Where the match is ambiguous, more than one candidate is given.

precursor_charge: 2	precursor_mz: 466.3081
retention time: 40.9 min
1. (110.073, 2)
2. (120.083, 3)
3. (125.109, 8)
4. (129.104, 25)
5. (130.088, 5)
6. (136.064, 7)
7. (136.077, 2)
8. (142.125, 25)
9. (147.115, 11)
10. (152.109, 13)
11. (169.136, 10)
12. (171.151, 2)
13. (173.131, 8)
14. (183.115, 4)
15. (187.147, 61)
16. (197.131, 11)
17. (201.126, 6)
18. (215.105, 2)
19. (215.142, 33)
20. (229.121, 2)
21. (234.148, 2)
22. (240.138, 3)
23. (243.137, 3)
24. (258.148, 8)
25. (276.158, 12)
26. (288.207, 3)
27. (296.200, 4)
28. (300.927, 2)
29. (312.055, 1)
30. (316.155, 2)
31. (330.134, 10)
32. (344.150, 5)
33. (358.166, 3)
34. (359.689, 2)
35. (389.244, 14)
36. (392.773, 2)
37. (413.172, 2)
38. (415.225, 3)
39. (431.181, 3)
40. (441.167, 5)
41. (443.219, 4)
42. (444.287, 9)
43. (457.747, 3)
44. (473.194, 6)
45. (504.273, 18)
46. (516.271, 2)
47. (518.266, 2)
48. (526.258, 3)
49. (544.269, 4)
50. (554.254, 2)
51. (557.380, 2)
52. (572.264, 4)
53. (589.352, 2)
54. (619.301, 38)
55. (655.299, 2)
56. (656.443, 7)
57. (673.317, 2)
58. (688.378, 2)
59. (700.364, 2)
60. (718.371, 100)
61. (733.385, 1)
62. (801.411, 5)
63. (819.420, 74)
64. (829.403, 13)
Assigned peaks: y1 +K at 147.115 | y2 +S at 234.148 | y4 +PI at 444.287 | y6 +VI at 656.443 | y7^2 +K at 392.773 | y1-H2O at 129.104 | y1-NH3 at 130.088 | immonium F at 120.083
Leading candidate: FKVIPISK, probability 90%
Precursor error: +12.2 ppm | Bond coverage: 5 of 7 | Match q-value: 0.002 | Protein: isochorismate synthase (KII88_06265, A0AB35G0D2) | Protein positions: 111-118 | Precursor neutral mass: 930.602 Da

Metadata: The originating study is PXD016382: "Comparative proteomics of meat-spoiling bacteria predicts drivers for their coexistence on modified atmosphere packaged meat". Conditions of this sample: material: bacterial cells; medium: meat simulation medium; time: exponential growth phase. The protease here was trypsin. Instrument: Q Exactive HF-X; fragmentation: HCD.